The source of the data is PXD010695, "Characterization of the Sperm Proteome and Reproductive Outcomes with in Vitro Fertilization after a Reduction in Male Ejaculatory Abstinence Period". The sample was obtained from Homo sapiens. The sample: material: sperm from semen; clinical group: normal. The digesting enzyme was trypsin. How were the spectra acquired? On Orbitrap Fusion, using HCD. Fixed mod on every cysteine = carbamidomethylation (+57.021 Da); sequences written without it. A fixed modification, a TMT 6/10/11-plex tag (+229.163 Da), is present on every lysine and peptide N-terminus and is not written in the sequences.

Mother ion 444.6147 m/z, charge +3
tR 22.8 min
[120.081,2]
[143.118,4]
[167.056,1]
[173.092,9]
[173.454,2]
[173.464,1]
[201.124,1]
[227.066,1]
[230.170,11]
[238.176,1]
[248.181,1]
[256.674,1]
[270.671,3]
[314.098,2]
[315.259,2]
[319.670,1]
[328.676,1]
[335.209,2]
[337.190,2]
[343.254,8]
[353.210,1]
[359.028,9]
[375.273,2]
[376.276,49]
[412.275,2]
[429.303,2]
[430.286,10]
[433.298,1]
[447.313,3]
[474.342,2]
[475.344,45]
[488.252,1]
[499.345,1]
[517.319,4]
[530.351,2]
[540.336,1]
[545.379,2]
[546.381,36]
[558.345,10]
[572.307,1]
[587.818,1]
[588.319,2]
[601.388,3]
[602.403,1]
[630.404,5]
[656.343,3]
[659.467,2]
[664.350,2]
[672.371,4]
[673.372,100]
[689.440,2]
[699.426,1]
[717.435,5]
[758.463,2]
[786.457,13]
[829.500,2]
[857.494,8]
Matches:
- LSQDLAVK (prob. 0.99)
Error: -0.2 ppm | Share of listed intensity explained: 77% | Bond coverage: 7 of 7 | Protein match: Dynein axonemal heavy chain 8 (DNAH8, Q96JB1) | Residues: 3084-3091 | Taxon: Homo sapiens | Neutral mass: 1330.822 Da
Labelled peaks:
cleaved tag: 230.170
y2++: 238.176
a1: 315.259
b1: 343.254
y1: 376.276
b2-H2O: 412.275
b2: 430.286
y2: 475.344
a3: 530.351
b3-H2O: 540.336
y3: 546.381
b3: 558.345
b4-NH3: 656.343
y4: 659.467
b4: 673.372
a5: 758.463
b5: 786.457
a6: 829.500
b6: 857.494